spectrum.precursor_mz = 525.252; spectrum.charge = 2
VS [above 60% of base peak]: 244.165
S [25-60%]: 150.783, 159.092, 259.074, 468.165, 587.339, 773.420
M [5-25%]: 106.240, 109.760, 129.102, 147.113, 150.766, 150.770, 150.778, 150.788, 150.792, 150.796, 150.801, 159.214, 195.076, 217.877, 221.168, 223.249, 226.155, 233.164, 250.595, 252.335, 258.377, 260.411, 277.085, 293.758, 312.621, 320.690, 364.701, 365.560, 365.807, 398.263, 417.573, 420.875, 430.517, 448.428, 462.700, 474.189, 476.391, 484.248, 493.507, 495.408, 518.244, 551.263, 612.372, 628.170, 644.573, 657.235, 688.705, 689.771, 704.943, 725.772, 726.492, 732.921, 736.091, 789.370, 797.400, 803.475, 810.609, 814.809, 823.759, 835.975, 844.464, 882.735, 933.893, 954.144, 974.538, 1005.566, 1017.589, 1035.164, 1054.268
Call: EM[+15.9949]WTEIPK
Est. probability: 99%
Modifications: oxidation on M2 | Molecular formula: C47H72N10O15S | Theoretical neutral mass: 1048.4899 Da | Intensity explained: 24% | Bonds covered: 4 of 7 | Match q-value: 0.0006 | Protein match: Small nuclear ribonucleoprotein Sm D2 (CHLRE_10g453450v5, A8I074) | Protein positions: 68-75 | Measured neutral mass: 1048.489 Da
Marked peaks:
129.102 y1-H2O
147.113 y1
159.092 W immonium
226.155 y2-H2O
244.165 y2
259.074 b2-H2O
277.085 b2
587.339 y5
773.420 y6

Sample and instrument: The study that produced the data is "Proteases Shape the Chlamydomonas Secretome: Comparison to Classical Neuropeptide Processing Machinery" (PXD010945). The sample originates from Chlamydomonas reinhardtii. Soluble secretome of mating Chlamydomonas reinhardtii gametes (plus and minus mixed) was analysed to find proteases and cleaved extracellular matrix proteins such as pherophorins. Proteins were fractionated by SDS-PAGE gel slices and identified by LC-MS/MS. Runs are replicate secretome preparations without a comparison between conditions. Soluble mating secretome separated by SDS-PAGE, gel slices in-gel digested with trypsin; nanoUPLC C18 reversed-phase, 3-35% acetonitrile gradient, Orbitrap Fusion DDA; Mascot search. Conditions of this sample: material: soluble secretome of mating gametes; extract: SDS-PAGE gel slice, tryptic digest. Peptides were generated by digestion with trypsin. The spectra were recorded on Orbitrap Fusion.